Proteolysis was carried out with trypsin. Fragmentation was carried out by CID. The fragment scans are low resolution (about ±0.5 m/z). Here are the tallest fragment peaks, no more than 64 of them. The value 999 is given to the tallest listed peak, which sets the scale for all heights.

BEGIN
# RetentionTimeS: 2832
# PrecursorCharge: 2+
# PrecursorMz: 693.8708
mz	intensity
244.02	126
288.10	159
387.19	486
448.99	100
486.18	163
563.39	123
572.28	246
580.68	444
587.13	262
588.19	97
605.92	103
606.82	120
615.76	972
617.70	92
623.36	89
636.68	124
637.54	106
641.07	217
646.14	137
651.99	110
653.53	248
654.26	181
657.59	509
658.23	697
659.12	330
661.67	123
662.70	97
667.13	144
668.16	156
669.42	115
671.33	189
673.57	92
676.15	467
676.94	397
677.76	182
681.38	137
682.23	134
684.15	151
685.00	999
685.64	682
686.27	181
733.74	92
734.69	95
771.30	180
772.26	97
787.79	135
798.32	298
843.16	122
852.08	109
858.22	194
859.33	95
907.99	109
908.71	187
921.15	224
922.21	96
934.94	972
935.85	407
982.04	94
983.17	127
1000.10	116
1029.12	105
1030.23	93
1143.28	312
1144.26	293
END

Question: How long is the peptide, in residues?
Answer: It has 14 residues.

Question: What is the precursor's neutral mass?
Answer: Evaluating 2 × (m/z − 1.00728) gives 1385.727 Da.

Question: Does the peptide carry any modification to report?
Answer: No modifications to list.

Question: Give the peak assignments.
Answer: b2 at 244.02 | y2 at 288.10 | y3 at 387.19 | y4 at 486.18 | y12(2+) at 572.28 | y5 at 587.13 | y5 13C at 588.19 | b7 at 615.76 | y13(2+) at 636.68 | y6-NH3 at 641.07 | y6 at 658.23 | y6 13C at 659.12 | precursor-H2O(2+) at 685.00 | precursor-NH3(2+) at 685.64 | y7 at 771.30 | y7 13C at 772.26 | y8 at 858.22 | y8 13C at 859.33 | b11-NH3 at 983.17 | b11 at 1000.10 | y12 at 1143.28

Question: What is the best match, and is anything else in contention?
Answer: NEGGGNSLATVVLR
Certainty: 99%

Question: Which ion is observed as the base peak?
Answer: The signal at m/z 685.00 is annotated precursor-H2O(2+): the whole peptide after loss of water.

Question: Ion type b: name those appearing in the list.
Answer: b2, b7 and b11.

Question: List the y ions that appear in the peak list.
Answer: y2, y3, y4, y5, y6, y7, y8, y12 and y13.

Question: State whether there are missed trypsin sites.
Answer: No missed sites.